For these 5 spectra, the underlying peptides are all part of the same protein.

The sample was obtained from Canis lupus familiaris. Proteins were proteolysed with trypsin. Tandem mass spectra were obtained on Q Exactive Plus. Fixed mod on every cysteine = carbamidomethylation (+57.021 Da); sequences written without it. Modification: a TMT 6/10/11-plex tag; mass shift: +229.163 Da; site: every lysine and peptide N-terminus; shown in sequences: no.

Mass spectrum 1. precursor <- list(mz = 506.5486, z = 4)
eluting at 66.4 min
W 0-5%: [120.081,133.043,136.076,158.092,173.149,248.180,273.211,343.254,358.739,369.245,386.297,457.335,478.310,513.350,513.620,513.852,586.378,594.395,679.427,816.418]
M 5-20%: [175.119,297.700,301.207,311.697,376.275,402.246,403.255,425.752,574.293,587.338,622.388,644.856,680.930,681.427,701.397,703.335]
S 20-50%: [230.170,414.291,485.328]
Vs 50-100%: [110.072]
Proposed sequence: ALAHLDKLEGDNLR
Estimated probability: 99%
Fragment ions:
* 175.119 = y1 +R
* 402.246 = y3 +NL
* 574.293 = y5 +GD
* 703.335 = y6 +E
* 816.418 = y7 +L
* 587.338 = y8^2 +K
* 644.856 = y9^2 +D
* 701.397 = y10^2 +L
* 513.620 = y11^3 +H
* 301.207 = b1 +A
* 414.291 = b2 +L
* 485.328 = b3 +A
* 622.388 = b4 +H
* 311.697 = b4^2
* 425.752 = b6^2 +LD
* 403.255 = b7^3 +K
* 158.092 = y1-NH3
* 273.211 = a1
* 386.297 = a2
* 457.335 = a3
* 594.395 = a4
* 586.378 = int(LDK)
* 110.072 = Imm-H
* 230.170 = intact tag

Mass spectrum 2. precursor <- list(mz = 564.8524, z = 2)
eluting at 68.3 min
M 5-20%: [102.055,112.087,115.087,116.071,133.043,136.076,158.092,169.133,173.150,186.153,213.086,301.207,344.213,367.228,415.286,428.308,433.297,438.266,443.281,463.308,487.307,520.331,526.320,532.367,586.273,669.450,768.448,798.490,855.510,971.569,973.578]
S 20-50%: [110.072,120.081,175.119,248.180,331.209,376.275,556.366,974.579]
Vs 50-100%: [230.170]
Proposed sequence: NVLLEGVR
Estimated probability: 99%
Fragment ions:
* 175.119 = y1 +R
* 331.209 = y3 +GV
* 344.213 = b1 +N
* 443.281 = b2 +V
* 556.366 = b3 +L
* 669.450 = b4 +L
* 798.490 = b5 +E
* 855.510 = b6 +G
* 158.092 = y1-NH3
* 415.286 = a2
* 102.055 = Imm-E
* 112.087 = Imm-R-NH3
* 230.170 = intact tag

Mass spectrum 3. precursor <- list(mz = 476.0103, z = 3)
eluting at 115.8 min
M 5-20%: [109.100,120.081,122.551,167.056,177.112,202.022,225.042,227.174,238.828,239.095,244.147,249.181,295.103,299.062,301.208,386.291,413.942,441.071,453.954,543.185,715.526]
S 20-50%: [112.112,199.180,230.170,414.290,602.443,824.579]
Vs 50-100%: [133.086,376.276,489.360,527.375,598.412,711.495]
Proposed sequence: ALLALLLLK
Estimated probability: 99%
Fragment ions:
* 376.276 = y1 +K
* 489.360 = y2 +L
* 602.443 = y3 +L
* 715.526 = y4 +L
* 301.208 = b1 +A
* 414.290 = b2 +L
* 527.375 = b3 +L
* 598.412 = b4 +A
* 711.495 = b5 +L
* 824.579 = b6 +L
* 199.180 = int(LL-CO)
* 227.174 = int(LL)
* 230.170 = intact tag

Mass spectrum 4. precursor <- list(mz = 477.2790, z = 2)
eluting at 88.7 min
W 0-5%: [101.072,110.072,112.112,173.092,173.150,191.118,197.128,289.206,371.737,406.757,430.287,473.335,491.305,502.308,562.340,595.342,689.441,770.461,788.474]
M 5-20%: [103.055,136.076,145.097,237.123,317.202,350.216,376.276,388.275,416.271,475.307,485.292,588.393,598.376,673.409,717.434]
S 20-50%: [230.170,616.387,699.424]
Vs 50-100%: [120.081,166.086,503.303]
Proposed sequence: SVSLTAF
Estimated probability: 99%
Fragment ions:
* 166.086 = y1 +F
* 237.123 = y2 +A
* 317.202 = b1 +S
* 416.271 = b2 +V
* 503.303 = b3 +S
* 616.387 = b4 +L
* 717.434 = b5 +T
* 788.474 = b6 +A
* 485.292 = b3-H2O
* 598.376 = b4-H2O
* 699.424 = b5-H2O
* 770.461 = b6-H2O
* 289.206 = a1
* 388.275 = a2
* 475.307 = a3
* 588.393 = a4
* 689.441 = a5
* 145.097 = int(TA-CO)
* 173.092 = int(TA)
* 120.081 = Imm-F
* 230.170 = intact tag

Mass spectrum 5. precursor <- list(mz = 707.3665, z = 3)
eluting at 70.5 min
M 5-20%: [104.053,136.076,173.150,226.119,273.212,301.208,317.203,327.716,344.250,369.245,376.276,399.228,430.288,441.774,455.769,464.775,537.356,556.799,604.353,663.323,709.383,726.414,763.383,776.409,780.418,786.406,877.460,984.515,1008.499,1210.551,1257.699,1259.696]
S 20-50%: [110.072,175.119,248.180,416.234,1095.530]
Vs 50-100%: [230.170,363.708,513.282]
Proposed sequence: RPQDALN(+0.98)SMTLNICTR
Estimated probability: 99%
Fragment ions:
* 175.119 = y1 +R
* 663.323 = y5
* 776.409 = y6 +L
* 877.460 = y7 +T
* 1008.499 = y8 +M
* 1095.530 = y9 +S
* 1210.551 = y10 +N(+0.98)
* 726.414 = b4
* 363.708 = b4^2
* 399.228 = b5^2 +A
* 455.769 = b6^2 +L
* 513.282 = b7^2 +N(+0.98)
* 556.799 = b8^2 +S
* 786.406 = b12^2
* 709.383 = b4-NH3
* 780.418 = b5-NH3
* 226.119 = int(PQ)
* 104.053 = Imm-M
* 230.170 = intact tag

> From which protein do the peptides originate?
Complement C3 (C3, A0A8C0NYP3).